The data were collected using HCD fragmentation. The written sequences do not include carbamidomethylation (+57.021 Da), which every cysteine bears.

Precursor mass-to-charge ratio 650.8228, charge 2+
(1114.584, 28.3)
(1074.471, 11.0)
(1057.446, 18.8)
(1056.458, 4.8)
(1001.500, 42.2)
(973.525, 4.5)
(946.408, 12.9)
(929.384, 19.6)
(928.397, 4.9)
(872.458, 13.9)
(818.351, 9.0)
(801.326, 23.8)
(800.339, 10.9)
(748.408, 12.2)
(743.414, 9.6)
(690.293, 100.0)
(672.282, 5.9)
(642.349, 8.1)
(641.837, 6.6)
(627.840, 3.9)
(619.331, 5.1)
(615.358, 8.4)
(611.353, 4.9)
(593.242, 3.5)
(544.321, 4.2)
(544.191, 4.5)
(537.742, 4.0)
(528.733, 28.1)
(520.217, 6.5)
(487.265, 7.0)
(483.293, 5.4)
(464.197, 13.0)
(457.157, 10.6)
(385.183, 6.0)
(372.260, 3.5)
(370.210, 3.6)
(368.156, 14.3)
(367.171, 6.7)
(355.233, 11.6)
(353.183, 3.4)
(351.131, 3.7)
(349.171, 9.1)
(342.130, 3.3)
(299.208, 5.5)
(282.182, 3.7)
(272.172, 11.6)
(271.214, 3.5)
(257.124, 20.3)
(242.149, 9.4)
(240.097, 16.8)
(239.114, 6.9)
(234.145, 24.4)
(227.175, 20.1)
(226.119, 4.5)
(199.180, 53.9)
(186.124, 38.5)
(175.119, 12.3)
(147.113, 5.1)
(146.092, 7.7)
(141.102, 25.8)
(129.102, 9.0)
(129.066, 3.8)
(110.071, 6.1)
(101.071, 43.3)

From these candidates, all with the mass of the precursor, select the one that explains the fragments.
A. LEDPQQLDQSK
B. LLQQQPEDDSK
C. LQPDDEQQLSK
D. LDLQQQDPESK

B

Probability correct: 99%
Explained peaks:
101.071 immonium Q
129.102 y1-H2O
147.113 y1
199.180 a2
226.119 int(QP)
227.175 b2
234.145 y2
242.149 int(LQ)
257.124 int(QQ)
342.130 int(PED)
349.171 y3
355.233 b3
370.210 int(LQQ)
385.183 int(QQQ)
457.157 int(PEDD)
464.197 y4
483.293 b4
528.733 y9-H2O 2+
537.742 y9 2+
544.191 int(PEDDS)
593.242 y5
611.353 b5
672.282 y6-H2O
690.293 y6
800.339 y7-H2O
801.326 y7-NH3
818.351 y7
928.397 y8-H2O
929.384 y8-NH3
946.408 y8
1056.458 y9-H2O
1057.446 y9-NH3
1074.471 y9